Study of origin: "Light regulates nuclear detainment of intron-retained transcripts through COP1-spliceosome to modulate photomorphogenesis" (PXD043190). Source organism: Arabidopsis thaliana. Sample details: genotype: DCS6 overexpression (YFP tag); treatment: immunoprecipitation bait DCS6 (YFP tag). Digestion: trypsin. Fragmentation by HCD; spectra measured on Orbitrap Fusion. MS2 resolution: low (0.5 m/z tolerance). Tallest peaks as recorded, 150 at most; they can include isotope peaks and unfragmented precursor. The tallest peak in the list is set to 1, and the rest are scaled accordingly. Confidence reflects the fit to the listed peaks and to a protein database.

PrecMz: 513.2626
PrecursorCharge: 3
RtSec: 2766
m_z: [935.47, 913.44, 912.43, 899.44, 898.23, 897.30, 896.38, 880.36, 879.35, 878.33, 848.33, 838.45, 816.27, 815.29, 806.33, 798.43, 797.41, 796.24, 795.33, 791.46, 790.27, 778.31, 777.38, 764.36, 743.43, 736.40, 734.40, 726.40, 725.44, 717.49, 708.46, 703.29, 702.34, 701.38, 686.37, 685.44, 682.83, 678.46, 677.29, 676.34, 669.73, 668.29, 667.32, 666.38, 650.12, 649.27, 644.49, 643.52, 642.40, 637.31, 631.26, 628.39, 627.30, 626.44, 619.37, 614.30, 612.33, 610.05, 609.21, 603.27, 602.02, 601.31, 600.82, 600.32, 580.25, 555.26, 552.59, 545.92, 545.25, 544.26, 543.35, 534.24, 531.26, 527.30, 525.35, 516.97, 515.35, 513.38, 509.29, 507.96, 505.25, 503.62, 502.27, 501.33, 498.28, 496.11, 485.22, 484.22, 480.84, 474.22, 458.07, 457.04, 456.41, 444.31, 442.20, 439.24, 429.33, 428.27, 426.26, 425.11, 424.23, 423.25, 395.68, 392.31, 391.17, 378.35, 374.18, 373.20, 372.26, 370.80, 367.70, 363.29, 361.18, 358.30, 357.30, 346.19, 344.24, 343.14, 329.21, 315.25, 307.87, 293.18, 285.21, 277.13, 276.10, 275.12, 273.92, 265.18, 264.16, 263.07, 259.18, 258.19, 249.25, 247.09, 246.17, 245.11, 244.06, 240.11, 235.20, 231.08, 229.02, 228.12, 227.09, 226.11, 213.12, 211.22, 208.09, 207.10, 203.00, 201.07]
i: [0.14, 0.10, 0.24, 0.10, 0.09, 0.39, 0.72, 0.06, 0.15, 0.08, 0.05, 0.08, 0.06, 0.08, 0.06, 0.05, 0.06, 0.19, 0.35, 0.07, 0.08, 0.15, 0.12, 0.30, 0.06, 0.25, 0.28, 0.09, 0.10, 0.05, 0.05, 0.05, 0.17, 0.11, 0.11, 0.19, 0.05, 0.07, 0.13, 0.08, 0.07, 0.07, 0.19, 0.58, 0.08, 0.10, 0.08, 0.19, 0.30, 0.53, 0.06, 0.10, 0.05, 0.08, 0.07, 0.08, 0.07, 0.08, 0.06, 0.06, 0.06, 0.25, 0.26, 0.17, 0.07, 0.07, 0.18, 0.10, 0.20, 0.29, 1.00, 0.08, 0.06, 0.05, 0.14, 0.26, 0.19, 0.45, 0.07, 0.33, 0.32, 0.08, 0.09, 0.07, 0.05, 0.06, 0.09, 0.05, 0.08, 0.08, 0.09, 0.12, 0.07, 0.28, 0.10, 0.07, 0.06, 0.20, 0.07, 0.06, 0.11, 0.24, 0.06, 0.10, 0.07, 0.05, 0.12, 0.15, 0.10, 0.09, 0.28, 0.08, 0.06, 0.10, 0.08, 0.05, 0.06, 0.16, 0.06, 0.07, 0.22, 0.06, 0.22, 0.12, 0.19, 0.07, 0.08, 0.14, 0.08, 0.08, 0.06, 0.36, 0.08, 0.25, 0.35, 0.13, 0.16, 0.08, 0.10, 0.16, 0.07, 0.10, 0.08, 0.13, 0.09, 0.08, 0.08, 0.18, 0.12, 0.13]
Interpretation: SLKDVVTENEFEK (0.99)
Chemical formula: C67H108N16O25 | Mass error: -0.8 ppm | Bonds covered: 9 of 12 | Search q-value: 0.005 | Stretches of unproven order: S1-L2, N9-E10, E12-K13
Fragment matches: y2 (276.10); y3 (423.25); y5 (666.38); y6 (795.33); y7 (896.38); y8 2+ (498.28); b2 (201.07); b3 (329.21); b4 (444.31); b5 (543.35); b6 (642.40); b7 (743.43); b7 2+ (372.26); y2-H2O (258.19); y4-H2O (534.24); y5-NH3 (649.27); b4-H2O (426.26); b5-H2O (525.35); b5 isotope (544.26); y5 isotope (667.32); y6 isotope (796.24); y7 isotope (897.30)